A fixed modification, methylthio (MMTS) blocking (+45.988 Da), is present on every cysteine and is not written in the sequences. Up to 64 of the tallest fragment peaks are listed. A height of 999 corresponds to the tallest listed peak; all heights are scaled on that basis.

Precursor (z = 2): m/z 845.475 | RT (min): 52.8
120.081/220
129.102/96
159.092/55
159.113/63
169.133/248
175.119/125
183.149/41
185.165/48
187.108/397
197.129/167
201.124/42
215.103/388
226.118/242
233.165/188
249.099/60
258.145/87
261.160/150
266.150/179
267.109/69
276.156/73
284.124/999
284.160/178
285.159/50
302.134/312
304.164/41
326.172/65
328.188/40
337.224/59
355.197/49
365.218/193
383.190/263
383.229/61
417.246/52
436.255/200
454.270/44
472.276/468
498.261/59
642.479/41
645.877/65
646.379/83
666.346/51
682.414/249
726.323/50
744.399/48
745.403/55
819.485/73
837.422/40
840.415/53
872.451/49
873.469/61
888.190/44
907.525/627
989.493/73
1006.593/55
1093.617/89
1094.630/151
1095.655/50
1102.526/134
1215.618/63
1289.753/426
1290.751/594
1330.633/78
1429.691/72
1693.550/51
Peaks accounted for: 276.156: y2 +EK; 472.276: y4 +PV; 682.414: y6 +PI; 907.525: y8 +PQ; 454.270: y8^2+; 1006.593: y9 +V; 1093.617: y10 +S; 1289.753: y12 +PV; 215.103: b2 +DV; 302.134: b3 +S; 498.261: b5 +VP; 129.102: y1-H2O; 258.145: y2-H2O; 284.124: b3-H2O; 383.190: b4-H2O; 666.346: b7-H2O; 187.108: a2; 169.133: VP-CO internal; 197.129: VP internal; 226.118: PQ internal; 266.150: SVP-H2O internal; 284.160: SVP internal; 326.172: PVE internal; 383.229: VSVP internal; 436.255: PQPI internal; 1290.751: y12 iso1
Best hit: DVSVPVSVPQPIPVEK - 99%
Elemental formula: C77H128N18O24
Calculated monoisotopic mass: 1688.9349 Da
Explained intensity: 70%
Cleavages seen: 10 of 15
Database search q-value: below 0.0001
Protein match: Uncharacterized protein LOC103513983 (LOC103513983, A0A3Q0J376)
Position in protein: 210-225
Measured neutral mass: 1688.935 Da
Residues the ladder does not order: D1-V2, P9-Q10, P11-I12, P13-V14, E15-K16

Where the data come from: Organism: Diaphorina citri. The protein sample was treated with trypsin for digestion. Instrument | Q Exactive.